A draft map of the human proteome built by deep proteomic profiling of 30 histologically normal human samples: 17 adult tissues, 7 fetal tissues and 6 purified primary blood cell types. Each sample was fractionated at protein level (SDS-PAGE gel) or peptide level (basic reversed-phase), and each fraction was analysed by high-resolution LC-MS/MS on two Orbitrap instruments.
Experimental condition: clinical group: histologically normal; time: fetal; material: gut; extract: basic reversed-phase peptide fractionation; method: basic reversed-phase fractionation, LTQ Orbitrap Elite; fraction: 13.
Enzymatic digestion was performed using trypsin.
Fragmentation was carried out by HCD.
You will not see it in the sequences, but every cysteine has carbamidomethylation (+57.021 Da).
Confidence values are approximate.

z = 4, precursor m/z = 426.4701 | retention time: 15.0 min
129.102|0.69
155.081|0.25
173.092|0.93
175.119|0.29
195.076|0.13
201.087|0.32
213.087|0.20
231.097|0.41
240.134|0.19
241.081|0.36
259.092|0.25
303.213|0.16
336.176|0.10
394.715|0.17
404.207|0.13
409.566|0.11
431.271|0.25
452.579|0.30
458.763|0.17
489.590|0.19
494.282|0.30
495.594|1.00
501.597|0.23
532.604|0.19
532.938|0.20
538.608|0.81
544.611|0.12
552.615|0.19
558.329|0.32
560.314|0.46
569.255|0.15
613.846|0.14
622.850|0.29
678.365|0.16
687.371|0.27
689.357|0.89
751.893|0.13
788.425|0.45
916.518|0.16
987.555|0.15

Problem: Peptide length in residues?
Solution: Peptide length = 14 residues.

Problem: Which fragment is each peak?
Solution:
- 175.119: y1 +R
- 303.213: y2 +K
- 431.271: y3 +Q
- 560.314: y4 +E
- 689.357: y5 +E
- 788.425: y6 +V
- 394.715: y6^2
- 916.518: y7 +K
- 458.763: y7^2
- 987.555: y8 +A
- 494.282: y8^2
- 558.329: y9^2 +K
- 622.850: y10^2 +E
- 687.371: y11^2 +E
- 751.893: y12^2 +E
- 501.597: y12^3
- 544.611: y13^3 +E
- 201.087: b2 +AE
- 336.176: y5-18^2
- 613.846: y10-18^2
- 678.365: y11-18^2
- 173.092: a2
- 231.097: internal-EE-28
- 241.081: internal-EE-18
- 259.092: internal-EE

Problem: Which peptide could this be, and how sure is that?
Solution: AEEEEKAKVEEQKR, very strong